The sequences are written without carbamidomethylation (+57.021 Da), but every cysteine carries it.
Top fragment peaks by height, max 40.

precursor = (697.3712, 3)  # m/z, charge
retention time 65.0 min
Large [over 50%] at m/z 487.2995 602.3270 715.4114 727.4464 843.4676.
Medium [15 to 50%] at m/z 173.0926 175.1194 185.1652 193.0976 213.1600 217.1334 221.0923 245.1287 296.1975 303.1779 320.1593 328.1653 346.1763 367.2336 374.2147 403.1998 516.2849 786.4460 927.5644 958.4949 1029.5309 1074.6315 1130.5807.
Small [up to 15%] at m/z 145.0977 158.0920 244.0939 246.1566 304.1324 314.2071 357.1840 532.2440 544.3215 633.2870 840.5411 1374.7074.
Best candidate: VLTAMVTPFTADGALDLAGAR (99%)
Precursor error: +1.9 ppm
Intensity explained: 75%
Bonds covered: 16 of 20
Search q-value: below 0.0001
Neutral mass: 2089.092 Da
Residues the ladder does not order: V1-L2, A4-M5, V6-T7, P8-F9
Explained peaks: 145.10 (internal TA-CO), 158.09 (y(1)-NH3), 173.09 (internal TA), 175.12 (y(1)), 185.17 (a(2)), 213.16 (b(2)), 217.13 (internal PF-CO), 244.09 (internal ADG), 245.13 (internal PF), 246.16 (y(2)), 296.20 (b(3)-H2O), 303.18 (y(3)), 304.13 (internal TAM), 314.21 (b(3)), 320.16 (internal FTA), 328.17 (internal TPF-H2O), 346.18 (internal TPF), 367.23 (b(4)-H2O), 374.21 (y(4)), 403.20 (internal TAMV), 487.30 (y(5)), 516.28 (b(5)), 532.24 (internal PFTAD), 602.33 (y(6)), 715.41 (y(7)), 786.45 (y(8)), 843.47 (y(9)), 958.49 (y(10)), 1029.53 (y(11)), 1130.58 (y(12)), 1374.71 (y(14))

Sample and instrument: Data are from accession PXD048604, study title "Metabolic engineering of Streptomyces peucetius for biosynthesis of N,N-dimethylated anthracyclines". The sample derives from Streptomyces peucetius subsp. caesius. Cleavage enzyme: trypsin. Tandem mass spectra were obtained on Q Exactive HF by means of HCD fragmentation.